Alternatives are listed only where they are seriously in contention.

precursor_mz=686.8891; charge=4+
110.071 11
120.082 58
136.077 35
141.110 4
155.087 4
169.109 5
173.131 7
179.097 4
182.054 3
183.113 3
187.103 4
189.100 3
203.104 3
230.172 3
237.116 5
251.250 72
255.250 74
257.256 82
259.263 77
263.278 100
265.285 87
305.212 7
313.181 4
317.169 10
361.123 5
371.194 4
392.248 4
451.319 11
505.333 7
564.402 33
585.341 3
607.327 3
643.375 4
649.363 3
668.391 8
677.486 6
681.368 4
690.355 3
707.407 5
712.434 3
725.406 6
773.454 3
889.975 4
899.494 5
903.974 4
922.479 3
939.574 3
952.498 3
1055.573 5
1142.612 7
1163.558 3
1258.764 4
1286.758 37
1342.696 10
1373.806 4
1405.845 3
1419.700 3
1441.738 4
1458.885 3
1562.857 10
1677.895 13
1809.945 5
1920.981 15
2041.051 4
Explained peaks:
| m/z | ion |
|---|---|
| 451.319 | y1 +K[+304.2071] |
| 564.402 | y2 +L |
| 677.486 | y3 +I |
| 392.248 | b1 +[+304.2071]-S |
| 505.333 | b2 +I |
| 668.391 | b3 +Y |
| 725.406 | b4 +G |
| 1286.758 | b6 +EK[+304.2071] |
| 1562.857 | b8 +FE |
| 1677.895 | b9 +D |
| 903.974 | b10 2+ +E |
| 1920.981 | b11 +N |
| 1441.738 | y9-NH3 |
| 707.407 | b4-H2O |
| 1258.764 | a6 |
| 120.082 | immonium F |
| 136.077 | immonium Y |
| 305.212 | tag ion |
Rank 1: [+304.2071]-SIYGEK[+304.2071]FEDENFILK[+304.2071]
Estimated confidence: strong
Chemical formula: C109[13C]21H201N21[15N]6O36
Mass error: +0.7 ppm
Cleavages seen: 12 of 14

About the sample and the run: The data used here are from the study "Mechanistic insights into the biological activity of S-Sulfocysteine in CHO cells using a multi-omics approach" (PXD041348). The biological source of the sample is Cricetulus griseus. Recorded for this sample: run type: fraction series; strain: CHO-K1 GS; material: cells; extract: tryptic peptides, high pH reversed-phase fraction; fraction: fraction 3. Enzyme used for proteolysis: trypsin. Source instrument: timsTOF Pro.